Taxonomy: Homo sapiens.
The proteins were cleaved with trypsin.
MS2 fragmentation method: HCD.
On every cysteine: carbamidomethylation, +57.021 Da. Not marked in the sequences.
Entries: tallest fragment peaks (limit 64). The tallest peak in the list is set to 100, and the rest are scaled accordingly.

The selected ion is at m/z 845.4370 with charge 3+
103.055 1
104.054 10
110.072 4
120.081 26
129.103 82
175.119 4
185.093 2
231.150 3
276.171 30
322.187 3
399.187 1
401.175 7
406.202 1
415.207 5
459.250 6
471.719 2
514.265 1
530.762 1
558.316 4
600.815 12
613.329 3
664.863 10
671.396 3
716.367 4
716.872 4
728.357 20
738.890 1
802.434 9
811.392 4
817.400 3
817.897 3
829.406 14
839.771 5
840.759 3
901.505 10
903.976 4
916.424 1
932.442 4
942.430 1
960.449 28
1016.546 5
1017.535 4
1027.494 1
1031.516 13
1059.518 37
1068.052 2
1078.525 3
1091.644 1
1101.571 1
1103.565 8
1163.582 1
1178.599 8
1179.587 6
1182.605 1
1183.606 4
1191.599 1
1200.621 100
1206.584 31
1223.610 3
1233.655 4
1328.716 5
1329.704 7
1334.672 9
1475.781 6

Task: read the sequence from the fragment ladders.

A neutral mass of 2533.289 Da follows from the precursor at m/z 845.4370 with charge 3+.

Beginning at water plus a proton (19.018), read the y ions from the C-terminus:
y1 175.119: +156.101 = R
y2 322.187: +147.068 = F
y3 459.250: +137.063 = H
y4 558.316: +99.066 = V
y5 671.396: +113.080 = L/I
y6 802.434: +131.038 = M
y7 901.505: +99.071 = V
y8 1016.546: +115.041 = D
y9 1103.565: +87.019 = S
y10 1200.621: +97.056 = P
y11 1328.716: +128.095 = K
y12 1475.781: +147.065 = F
From the final y ion to the whole peptide (MH+): 1058.52 = a gap, not read here

Start at 1.007 (a proton) and follow the b series from the N-terminus:
b ion 401.175: +400.168 = a gap, not read here
b ion 514.265: +113.090 = L/I
b ion 613.329: +99.064 = V
b ion 728.357: +115.028 = D
b ion 829.406: +101.049 = T
b ion 960.449: +131.043 = M
b ion 1059.518: +99.069 = V
b ion 1206.584: +147.066 = F
b ion 1334.672: +128.088 = K

The steps fix (400.168 Da)LVDTMVFKPSDVMLVHFR, where a mass stands for residues that they leave open. L = Leu or Ile.

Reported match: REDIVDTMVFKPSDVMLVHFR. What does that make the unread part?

RED accounts for the 400.168 gap (calc. 400.171).
Total: 2533.282 Da calculated, 2533.289 Da from the precursor.

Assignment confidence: 0.99
Peak assignments: {"y1": 175.119, "y2": 322.187, "y3": 459.250, "y4": 558.316, "y5": 671.396, "y6": 802.434, "y7": 901.505, "y8": 1016.546, "y9": 1103.565, "y10": 1200.621, "y10(2+)": 600.815, "y11": 1328.716, "y11(2+)": 664.863, "y12": 1475.781, "y15(2+)": 903.976, "b3": 401.175, "b4": 514.265, "b5": 613.329, "b6": 728.357, "b7": 829.406, "b7(2+)": 415.207, "b8": 960.449, "b9": 1059.518, "b10": 1206.584, "b11": 1334.672, "b12(2+)": 716.367, "b14(2+)": 817.400, "b16(2+)": 932.442, "y10-18": 1182.605, "y10-17": 1183.606, "b7-18": 811.392, "b7-18(2+)": 406.202, "b8-18": 942.430, "b8-18(2+)": 471.719, "a9": 1031.516, "p-17(3+)": 839.771, "internal PS": 185.093, "internal FK": 276.171, "internal PSDV": 399.187, "imm(M)": 104.054, "imm(H)": 110.072, "imm(F)": 120.081, "b12(2+) 13C": 716.872, "b14(2+) 13C": 817.897}